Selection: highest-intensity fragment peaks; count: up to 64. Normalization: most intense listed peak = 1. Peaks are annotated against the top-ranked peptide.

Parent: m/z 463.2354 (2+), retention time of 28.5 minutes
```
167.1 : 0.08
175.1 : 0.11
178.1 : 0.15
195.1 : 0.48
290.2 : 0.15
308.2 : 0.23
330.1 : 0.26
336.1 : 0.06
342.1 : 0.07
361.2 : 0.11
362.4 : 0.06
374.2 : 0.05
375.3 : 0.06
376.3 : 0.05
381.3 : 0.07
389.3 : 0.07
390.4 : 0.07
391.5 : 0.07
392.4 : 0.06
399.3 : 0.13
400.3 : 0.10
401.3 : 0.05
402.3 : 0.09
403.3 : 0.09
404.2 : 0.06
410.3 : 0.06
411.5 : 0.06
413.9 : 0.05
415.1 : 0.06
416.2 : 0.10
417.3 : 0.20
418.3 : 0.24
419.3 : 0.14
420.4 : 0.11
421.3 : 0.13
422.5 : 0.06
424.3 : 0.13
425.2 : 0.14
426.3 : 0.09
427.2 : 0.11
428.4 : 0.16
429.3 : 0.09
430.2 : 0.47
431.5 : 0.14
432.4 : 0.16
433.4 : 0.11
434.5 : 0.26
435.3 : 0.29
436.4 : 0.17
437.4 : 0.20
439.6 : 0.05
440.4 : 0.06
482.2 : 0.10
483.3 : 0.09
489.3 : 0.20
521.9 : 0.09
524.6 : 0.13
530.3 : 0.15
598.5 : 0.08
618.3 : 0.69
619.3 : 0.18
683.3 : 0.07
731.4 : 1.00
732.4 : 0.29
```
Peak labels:
- y1 +R, 175.1
- y2 +W, 361.2
- y3 +Q, 489.3
- y4 +E, 618.3
- y5 +L, 731.4
- b2 +GH, 195.1
- b3 +L, 308.2
- b3-18, 290.2
- a2, 167.1
- y4 M+1, 619.3
- y5 M+1, 732.4
Plausible peptides:
* GHLEQWR, firm
Modified residues: none
Elemental formula: C41H60N14O11
Theoretical neutral mass: 924.4566 Da
Error: -0.4 ppm
Share of listed intensity explained: 36%
Bond coverage: 5 of 6
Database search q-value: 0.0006
Protein: Ribosomal protein S29 (TCDM_13852, V5BGT2)
Protein's organism: Trypanosoma cruzi

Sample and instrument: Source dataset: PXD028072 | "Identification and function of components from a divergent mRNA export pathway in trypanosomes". The sample analysed here came from Trypanosoma cruzi Dm28c. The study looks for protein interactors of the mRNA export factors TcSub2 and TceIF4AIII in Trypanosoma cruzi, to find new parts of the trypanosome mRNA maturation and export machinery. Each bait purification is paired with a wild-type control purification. The sample: strain: Dm28c; treatment: pull-down bait TcSub2. Protease used: trypsin. Acquisition instrument: LTQ Orbitrap XL ETD. Expect fragment mass errors of up to 0.5 m/z.